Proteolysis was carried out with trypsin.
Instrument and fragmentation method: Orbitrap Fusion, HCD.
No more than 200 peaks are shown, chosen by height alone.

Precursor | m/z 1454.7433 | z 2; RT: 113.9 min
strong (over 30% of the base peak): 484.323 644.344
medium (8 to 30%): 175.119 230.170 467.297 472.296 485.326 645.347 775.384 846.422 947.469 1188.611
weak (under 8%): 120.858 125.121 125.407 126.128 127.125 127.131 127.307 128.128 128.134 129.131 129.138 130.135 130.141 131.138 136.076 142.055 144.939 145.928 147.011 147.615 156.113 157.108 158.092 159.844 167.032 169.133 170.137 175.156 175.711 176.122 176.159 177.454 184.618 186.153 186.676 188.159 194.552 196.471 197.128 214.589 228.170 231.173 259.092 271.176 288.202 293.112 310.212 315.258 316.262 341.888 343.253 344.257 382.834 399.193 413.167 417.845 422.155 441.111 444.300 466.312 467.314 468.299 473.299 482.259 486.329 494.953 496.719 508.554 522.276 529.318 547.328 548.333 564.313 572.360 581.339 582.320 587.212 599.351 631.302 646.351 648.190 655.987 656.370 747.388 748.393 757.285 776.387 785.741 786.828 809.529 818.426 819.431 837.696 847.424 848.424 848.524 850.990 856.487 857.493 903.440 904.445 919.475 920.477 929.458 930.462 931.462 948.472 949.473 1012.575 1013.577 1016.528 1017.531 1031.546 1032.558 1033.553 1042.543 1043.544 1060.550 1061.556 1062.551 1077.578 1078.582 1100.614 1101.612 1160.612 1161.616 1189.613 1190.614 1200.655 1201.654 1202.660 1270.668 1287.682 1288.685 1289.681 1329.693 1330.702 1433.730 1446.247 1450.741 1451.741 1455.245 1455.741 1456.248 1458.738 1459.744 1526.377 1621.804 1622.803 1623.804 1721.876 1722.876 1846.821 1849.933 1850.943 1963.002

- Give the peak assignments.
  175.12  y1 +R
288.20  y2 +L
484.32  y4 +PV
599.35  y5 +D
656.37  y6 +G
856.49  y8 +TV
1012.58  y10 +GV
1200.66  y12 +TS
1329.69  y13 +E
1458.74  y14 +E
1621.80  y15 +Y
343.25  b1 +(tmt)-L
472.30  b2 +E
529.32  b3 +G
644.34  b4 +D
775.38  b5 +M
846.42  b6 +A
947.47  b7 +T
1060.55  b8 +I
1188.61  b9 +Q
1287.68  b10 +V
1450.74  b11 +Y
157.11  y1-H2O
158.09  y1-NH3
271.18  y2-NH3
466.31  y4-H2O
467.30  y4-NH3
581.34  y5-H2O
582.32  y5-NH3
929.46  b7-H2O
1042.54  b8-H2O
315.26  a1
444.30  a2
747.39  a5
818.43  a6
919.48  a7
1032.56  a8
1160.61  a9
169.13  int(PV-CO)
197.13  int(PV)
259.09  int(EE)
293.11  int(YE)
310.21  int(PVL)
422.16  int(YEE)
136.08  imm Y
230.17  cleaved tag
126.13  reporter
127.13  reporter
127.13  reporter
128.13  reporter
128.13  reporter
129.13  reporter
129.14  reporter
130.14  reporter
130.14  reporter
131.14  reporter
170.14  int(PV-CO) iso1
176.12  y1 iso1
231.17  cleaved tag iso1
316.26  a1 iso1
344.26  b1 iso1
467.31  y4-H2O iso1
468.30  y4-NH3 iso1
473.30  b2 iso1
485.33  y4 iso1
486.33  y4 iso2
645.35  b4 iso1
646.35  b4 iso2
776.39  b5 iso1
819.43  a6 iso1
847.42  b6 iso1
848.42  b6 iso2
857.49  y8 iso1
920.48  a7 iso1
930.46  b7-H2O iso1
931.46  b7-H2O iso2
948.47  b7 iso1
949.47  b7 iso2
1013.58  y10 iso1
1033.55  a8 iso1
1043.54  b8-H2O iso1
1061.56  b8 iso1
1062.55  b8 iso2
1161.62  a9 iso1
1189.61  b9 iso1
1190.61  b9 iso2
1201.65  y12 iso1
1202.66  y12 iso2
1288.69  b10 iso1
1289.68  b10 iso2
1330.70  y13 iso1
1451.74  b11 iso1
1459.74  y14 iso1
1622.80  y15 iso1
1623.80  y15 iso2

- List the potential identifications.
  (tmt)-LEGDMATIQVYEETSGVTVGDPVLR
Match confidence: 99%

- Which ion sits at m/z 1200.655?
  For m/z 1200.655, the assignment is y12: the last 12 residues (TSGVTVGDPVLR), charge 1+.

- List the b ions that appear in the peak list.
  b1, b2, b3, b4, b5, b6, b7, b8, b9, b10 and b11.